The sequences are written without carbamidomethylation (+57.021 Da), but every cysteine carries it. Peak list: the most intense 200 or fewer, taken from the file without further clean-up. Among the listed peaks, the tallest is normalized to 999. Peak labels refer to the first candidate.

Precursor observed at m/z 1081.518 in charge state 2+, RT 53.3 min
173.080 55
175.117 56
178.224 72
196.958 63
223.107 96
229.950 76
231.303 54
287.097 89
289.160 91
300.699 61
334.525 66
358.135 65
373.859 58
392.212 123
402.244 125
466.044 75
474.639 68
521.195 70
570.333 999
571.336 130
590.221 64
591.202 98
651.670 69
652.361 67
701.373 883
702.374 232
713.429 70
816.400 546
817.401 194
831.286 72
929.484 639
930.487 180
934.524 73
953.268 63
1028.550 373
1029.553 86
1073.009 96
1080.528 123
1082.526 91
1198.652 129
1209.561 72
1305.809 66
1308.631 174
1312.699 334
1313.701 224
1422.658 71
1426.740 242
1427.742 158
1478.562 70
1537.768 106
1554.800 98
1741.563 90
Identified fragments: 570.333: y5+ | 701.373: y6+ | 929.484: y8+ | 816.400: y7+ | 1028.550: y9+ | 1312.699: y13+ | 1426.740: y14+ | 702.374: y6+ M+1 | 1313.701: y13+ M+1 | 817.401: y7+ M+1 | 930.487: y8+ M+1 | 1427.742: y14+ M+1 | 571.336: y5+ M+1 | 1198.652: y11+ | 402.244: y3+ | 1537.768: y15-NH3+ | 591.202: b6-NH3+ | 1554.800: y15+ | 223.107: a2+ | 1073.009: parent-NH3++ | 289.160: y2+ | 287.097: int(GDN) | 1029.553: y9+ M+1 | 358.135: int(GDNA) | 590.221: b6-H2O+ | 175.117: y1+
Ranked matches:
#1 SYGDNAQNGGGLVIDMPALNR | 0.99
Calculated monoisotopic mass: 2161.0222 Da
Intensity explained: 76%
Bonds covered: 12 of 20
Species: Mycolicibacterium smegmatis
Precursor neutral mass: 2161.021 Da
Order taken from the database: S1-A6, G11-L12, P17-A18
Probably mixed in: LGEDNINVVEGNEQFISASK/2 at m/z 1082.03, with 392.212: y4+ | 652.361: y6+ | 1080.528: y10+ | 1308.631: y12+

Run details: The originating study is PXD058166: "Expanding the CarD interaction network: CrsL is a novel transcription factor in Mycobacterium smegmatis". Sample: Mycolicibacterium smegmatis. The enzyme used for digestion was trypsin. Spectra from Orbitrap Fusion Lumos, fragmentation method HCD.